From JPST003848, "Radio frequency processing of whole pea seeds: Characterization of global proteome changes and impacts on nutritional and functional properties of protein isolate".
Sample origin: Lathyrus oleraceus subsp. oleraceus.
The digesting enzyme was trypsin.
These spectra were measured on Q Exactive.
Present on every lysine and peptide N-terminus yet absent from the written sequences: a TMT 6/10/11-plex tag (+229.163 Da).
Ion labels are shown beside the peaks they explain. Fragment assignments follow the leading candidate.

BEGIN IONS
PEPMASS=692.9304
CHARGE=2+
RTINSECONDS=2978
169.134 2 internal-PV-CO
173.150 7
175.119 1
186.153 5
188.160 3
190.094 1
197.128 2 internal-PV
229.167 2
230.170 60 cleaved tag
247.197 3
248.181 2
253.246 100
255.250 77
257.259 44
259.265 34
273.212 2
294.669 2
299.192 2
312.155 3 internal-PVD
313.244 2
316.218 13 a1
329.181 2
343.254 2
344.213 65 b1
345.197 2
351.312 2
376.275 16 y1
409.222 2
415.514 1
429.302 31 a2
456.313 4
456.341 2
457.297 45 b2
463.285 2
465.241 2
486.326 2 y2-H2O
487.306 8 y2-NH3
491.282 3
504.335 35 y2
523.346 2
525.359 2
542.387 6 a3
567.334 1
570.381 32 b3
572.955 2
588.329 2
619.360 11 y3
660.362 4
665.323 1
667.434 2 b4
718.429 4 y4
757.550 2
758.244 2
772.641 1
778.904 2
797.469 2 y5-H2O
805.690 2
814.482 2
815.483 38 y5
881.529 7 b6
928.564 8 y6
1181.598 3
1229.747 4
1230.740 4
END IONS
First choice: NILPVDQK
Reliability: high
Also possible: nothing close
PTMs: only the fixed ones
Elemental formula: C57[13C]8H111N13[15N]2O17
Calculated mass: 1383.8491 Da
Explained intensity: 53%
Backbone bonds with an ion: 7 of 7
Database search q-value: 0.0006
Observed mass: 1383.846 Da